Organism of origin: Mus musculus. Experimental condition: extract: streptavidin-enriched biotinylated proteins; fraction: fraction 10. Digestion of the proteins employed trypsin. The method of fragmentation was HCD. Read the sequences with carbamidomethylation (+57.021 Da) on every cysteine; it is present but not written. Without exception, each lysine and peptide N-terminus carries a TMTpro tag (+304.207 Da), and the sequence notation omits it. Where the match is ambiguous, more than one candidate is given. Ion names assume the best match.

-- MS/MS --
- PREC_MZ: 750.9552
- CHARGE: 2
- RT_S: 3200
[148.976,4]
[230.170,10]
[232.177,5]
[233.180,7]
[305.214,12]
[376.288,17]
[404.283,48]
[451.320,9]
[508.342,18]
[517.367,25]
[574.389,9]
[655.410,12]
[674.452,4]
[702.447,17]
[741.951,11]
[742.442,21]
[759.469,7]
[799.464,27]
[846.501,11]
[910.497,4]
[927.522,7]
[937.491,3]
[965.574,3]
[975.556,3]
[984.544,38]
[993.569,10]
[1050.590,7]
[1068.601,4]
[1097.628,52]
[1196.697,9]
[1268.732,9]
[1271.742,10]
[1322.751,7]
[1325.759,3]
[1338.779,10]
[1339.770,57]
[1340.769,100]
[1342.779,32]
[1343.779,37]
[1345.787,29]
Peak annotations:
- y8, 1097.628
- b1, 404.283
- y7, 984.544
- y5, 799.464
- b2, 517.367
- y4, 742.442
- y2, 508.342
- b4, 702.447
- a1, 376.288
- tag ion, 305.214
- y3, 655.410
- precursor-H2O++, 741.951
- b6, 846.501
- b7, 993.569
- b3, 574.389
- y1, 451.320
- b5, 759.469
- b8, 1050.590
- y6, 927.522
- y6-NH3, 910.497
- a4, 674.452
- a7, 965.574
- b7-H2O, 975.556
Top candidate: VLGQGSFGK [confident]
Theoretical neutral mass: 1499.8957 Da
Matched intensity: 52%
Bonds covered: 8 of 8
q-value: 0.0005
Precursor neutral mass: 1499.896 Da